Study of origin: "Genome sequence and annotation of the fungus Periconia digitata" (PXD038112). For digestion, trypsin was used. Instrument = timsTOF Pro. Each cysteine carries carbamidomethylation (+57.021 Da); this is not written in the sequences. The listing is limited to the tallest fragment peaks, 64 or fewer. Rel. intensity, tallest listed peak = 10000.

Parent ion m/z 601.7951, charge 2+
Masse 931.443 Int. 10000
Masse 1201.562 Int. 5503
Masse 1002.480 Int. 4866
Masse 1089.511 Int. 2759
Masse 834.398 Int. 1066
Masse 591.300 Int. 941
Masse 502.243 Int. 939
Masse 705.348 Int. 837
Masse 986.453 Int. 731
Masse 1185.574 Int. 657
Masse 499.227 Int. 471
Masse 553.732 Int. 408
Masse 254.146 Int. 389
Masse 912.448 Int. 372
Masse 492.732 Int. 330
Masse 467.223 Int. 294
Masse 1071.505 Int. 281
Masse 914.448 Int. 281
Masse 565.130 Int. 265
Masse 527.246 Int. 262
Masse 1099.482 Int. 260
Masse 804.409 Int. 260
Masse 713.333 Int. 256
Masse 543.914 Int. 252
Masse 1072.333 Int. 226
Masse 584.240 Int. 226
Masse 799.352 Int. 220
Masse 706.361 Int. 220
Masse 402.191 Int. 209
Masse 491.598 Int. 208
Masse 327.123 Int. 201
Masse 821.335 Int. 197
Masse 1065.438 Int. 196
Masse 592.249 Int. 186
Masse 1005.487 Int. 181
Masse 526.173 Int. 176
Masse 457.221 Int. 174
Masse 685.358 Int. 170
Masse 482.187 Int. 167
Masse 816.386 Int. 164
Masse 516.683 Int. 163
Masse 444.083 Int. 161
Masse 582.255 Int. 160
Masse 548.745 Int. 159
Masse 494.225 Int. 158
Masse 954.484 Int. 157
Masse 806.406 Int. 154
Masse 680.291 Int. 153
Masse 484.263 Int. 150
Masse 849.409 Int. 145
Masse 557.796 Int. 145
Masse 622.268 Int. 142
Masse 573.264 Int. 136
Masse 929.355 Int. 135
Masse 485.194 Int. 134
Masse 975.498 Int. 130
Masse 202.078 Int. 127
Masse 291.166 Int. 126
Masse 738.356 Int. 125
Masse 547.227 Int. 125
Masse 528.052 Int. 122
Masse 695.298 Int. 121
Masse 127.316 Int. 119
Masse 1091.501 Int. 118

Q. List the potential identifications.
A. ISAPENSVNGSK (almost certain)

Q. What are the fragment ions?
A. b3-H2O at 254.146; y3 at 291.166; y9-H2O^2+ at 457.221; y10-H2O^2+ at 492.732; internal PENSV at 527.246; y6 at 591.300; y7 at 705.348; y8-H2O at 816.386; y8 at 834.398; b9 at 912.448; y9 at 931.443; y10 at 1002.480; y11-H2O at 1071.505; y11 at 1089.511

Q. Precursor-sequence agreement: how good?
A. The mass error is -15.1 ppm, as the calculated m/z is 601.8042.

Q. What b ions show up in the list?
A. b9.